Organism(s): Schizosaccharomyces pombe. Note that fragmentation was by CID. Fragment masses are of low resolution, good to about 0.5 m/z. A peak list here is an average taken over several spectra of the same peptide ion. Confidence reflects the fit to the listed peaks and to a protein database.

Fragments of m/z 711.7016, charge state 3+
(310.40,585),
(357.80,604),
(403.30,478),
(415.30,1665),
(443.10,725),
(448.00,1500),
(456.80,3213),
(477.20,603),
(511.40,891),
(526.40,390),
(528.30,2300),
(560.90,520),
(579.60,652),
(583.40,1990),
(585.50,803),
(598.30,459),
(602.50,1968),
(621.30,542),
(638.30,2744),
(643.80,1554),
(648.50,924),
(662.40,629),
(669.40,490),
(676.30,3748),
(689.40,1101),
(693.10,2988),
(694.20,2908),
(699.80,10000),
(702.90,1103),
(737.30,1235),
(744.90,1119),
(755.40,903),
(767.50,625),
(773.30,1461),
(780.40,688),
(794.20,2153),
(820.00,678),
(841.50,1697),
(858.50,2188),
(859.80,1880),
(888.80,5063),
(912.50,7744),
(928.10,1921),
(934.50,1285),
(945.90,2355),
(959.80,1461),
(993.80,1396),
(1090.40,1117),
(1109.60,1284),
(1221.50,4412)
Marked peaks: 415.30 (y4), 456.80 (y9++), 477.20 (b4), 511.40 (b8++ or y5-NH3), 528.30 (y5), 602.50 (b10-H2O++), 638.30 (y12++), 744.90 (b13-H2O++), 755.40 (y14++), 820.00 (y15-H2O++), 858.50 (b7), 859.80 (b15++), 888.80 (b16++), 912.50 (y9), 945.90 (b17++), 959.80 (y17++), 993.80 (b18++), 1090.40 (b9-H2O), 1221.50 (b10)
Proposed sequence: ITDFFSFYSLPSTVIGNPK [highly likely]
Molecular formula: C102H149N21O29; Theoretical neutral mass: 2132.0830 Da; Intensity explained: 48%; Cleavages seen: 10 of 18; Source protein: Glycylpeptide N-tetradecanoyltransferase (nmt1, O43010); Stretches of unproven order: I1-T2, D3-F4, S6-F7, Y8-L10, P11-V14